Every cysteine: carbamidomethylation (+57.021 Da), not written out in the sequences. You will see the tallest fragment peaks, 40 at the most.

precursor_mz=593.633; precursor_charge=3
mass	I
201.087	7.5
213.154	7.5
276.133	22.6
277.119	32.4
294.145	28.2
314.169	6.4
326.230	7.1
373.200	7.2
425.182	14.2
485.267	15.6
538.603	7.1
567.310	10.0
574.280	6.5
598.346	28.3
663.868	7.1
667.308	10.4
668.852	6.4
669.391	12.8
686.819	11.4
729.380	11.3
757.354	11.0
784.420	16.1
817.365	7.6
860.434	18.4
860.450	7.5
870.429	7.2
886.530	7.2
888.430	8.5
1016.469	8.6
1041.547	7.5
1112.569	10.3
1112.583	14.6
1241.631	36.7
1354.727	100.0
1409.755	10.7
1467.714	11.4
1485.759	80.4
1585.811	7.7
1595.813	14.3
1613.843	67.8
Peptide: KVDAALADKEAELMQF
Match probability: 99%
Modifications: none
Formula: C78H127N19O26S
Theoretical neutral mass: 1777.8920 Da
Bonds covered: 10 of 15
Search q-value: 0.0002
Measured neutral mass: 1777.877 Da
Residues the ladder does not order: K1-A5, K9-E10
Fragment annotation:
- y2, 294.15
- y3, 425.18
- y5, 667.31
- b5, 485.27
- b6, 598.35
- b7, 669.39
- b8, 784.42
- b10, 1041.55
- b11, 1112.58
- b12, 1241.63
- b13, 1354.73
- b14, 1485.76
- b15, 1613.84
- y2-H2O, 276.13
- y2-NH3, 277.12
- y15-NH3²⁺, 817.37
- b13-H2O²⁺, 668.85
- b14-H2O, 1467.71
- b15-H2O, 1595.81
- a15, 1585.81
- EA internal, 201.09
- AEL internal, 314.17

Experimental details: Sample species: Klebsiella pneumoniae subsp. pneumoniae KP5-1. Shotgun proteomics of clinical Klebsiella pneumoniae isolates, comparing isolates that produce extended-spectrum beta-lactamase (ESBL) with non-producers. Protein cleavage by trypsin. For these measurements the instrument was TripleTOF 5600.